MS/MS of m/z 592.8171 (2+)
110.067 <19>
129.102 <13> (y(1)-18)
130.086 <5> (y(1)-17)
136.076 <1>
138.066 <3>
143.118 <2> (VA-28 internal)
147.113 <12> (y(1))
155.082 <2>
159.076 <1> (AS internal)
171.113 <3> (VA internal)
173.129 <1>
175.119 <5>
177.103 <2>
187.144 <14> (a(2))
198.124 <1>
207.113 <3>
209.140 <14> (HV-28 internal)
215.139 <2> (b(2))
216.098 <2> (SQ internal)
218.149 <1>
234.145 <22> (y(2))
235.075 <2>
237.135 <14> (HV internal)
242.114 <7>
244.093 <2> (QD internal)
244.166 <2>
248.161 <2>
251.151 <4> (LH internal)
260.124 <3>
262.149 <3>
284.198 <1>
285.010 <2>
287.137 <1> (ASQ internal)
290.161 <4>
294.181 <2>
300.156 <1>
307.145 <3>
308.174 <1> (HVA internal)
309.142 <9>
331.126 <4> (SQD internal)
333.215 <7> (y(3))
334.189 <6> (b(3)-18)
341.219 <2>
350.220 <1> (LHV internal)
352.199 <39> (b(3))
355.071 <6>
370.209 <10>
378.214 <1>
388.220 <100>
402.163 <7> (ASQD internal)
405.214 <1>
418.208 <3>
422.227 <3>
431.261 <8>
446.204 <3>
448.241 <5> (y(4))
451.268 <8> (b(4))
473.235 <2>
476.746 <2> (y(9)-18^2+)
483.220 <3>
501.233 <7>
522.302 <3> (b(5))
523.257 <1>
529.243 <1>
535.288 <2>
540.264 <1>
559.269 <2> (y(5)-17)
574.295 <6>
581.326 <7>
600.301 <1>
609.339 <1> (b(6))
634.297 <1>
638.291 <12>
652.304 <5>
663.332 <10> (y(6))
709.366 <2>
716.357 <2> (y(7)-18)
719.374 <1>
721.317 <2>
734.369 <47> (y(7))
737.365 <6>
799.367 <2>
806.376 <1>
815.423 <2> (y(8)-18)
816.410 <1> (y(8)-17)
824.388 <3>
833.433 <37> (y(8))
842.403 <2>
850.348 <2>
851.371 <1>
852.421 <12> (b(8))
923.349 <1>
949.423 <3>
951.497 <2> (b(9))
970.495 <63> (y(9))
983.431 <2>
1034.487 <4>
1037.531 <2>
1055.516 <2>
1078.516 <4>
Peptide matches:
- TLHVASQDVSK (confident)
PTMs: none
Formula: C50H85N15O18
Theoretical neutral mass: 1183.6197 Da
Error: -0.0 ppm
Matched intensity: 55%
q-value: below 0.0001
Observed mass: 1183.620 Da

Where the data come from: Spermatostyles microdissected from seminal vesicles, sperm removed, solubilised in Laemmli buffer, separated by SDS-PAGE into 4 slices, in-gel trypsin digestion; nanoLC C18 90 min gradient on Orbitrap Fusion Lumos, data-dependent top-20 CID MS/MS. For digestion, trypsin was used. Note that the instrument was Orbitrap Fusion Lumos.